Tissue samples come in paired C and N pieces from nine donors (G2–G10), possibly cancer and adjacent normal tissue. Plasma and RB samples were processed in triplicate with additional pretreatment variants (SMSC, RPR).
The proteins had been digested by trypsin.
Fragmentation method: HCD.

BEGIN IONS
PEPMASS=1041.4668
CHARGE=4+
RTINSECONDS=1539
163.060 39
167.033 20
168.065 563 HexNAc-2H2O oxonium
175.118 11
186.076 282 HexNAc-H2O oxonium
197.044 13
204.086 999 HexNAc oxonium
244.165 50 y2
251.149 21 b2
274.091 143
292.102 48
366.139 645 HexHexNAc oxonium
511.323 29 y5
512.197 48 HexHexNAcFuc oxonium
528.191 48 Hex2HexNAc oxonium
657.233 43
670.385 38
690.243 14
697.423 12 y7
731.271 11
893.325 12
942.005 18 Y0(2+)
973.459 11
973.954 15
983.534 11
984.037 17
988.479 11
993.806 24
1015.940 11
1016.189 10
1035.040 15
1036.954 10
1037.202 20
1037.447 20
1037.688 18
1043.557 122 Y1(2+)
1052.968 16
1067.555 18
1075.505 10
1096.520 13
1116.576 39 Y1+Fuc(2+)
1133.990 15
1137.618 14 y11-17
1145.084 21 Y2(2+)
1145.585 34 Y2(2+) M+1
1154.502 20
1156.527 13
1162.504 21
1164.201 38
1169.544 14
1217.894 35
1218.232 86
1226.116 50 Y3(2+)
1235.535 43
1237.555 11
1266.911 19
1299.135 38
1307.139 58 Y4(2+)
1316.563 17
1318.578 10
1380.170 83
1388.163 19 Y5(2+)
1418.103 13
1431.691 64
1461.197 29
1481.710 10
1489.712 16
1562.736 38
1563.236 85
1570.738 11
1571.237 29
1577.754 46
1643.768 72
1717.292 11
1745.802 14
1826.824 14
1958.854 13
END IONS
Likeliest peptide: LHINHNNLTESVGPLPK plus an N-glycan near 2280 Da; its composition is open [0.90]